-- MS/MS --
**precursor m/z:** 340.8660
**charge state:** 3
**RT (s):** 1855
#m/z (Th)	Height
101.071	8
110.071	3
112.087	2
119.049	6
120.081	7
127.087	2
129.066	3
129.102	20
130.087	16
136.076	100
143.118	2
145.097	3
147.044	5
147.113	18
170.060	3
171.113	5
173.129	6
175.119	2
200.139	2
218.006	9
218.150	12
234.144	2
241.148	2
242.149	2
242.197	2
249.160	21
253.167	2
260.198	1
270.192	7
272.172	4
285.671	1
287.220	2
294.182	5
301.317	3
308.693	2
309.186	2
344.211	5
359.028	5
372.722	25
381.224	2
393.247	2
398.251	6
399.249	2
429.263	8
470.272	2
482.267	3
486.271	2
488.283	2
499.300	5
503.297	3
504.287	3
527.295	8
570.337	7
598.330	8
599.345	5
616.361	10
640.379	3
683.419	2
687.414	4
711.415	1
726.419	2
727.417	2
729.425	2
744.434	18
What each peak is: 136.076 immonium Y; 372.722 y7²⁺; 249.160 a2; 129.102 y1-H2O; 744.434 y7; 147.113 y1; 130.087 y1-NH3; 218.150 y2; 429.263 y8²⁺; 101.071 int. GA-CO; 270.192 int. LR; 398.251 int. GALR; 344.211 y6²⁺; 599.345 y5-NH3; 171.113 int. LG; 687.414 y6; 129.066 int. GA; 503.297 y4; 143.118 int. LG-CO; 726.419 y7-H2O; 470.272 int. ALRE; 242.197 int. LR-CO; 486.271 y4-NH3; 308.693 y5²⁺; 242.149 int. LGA; 112.087 immonium R-NH3; 200.139 y2-H2O
Peptide candidates:
  YLGALREAK [near certain]
Mods: none | Monoisotopic mass: 1019.5764 Da | Error: -0.2 ppm | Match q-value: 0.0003 | Protein: Neurochondrin (Ncdn, Q9Z0E0) | Species: Mus musculus | Order not fixed by the main ion series: R6-E7

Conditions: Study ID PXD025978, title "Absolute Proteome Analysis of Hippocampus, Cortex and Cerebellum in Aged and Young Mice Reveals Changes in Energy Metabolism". Sampled organism(s): Mus musculus. The sample: strain: C57BL/10J; extract: SDS lysate, MED FASP LysC and trypsin digest. Proteolytic enzyme: trypsin. The spectra come from Q Exactive HF, and fragmentation was by HCD.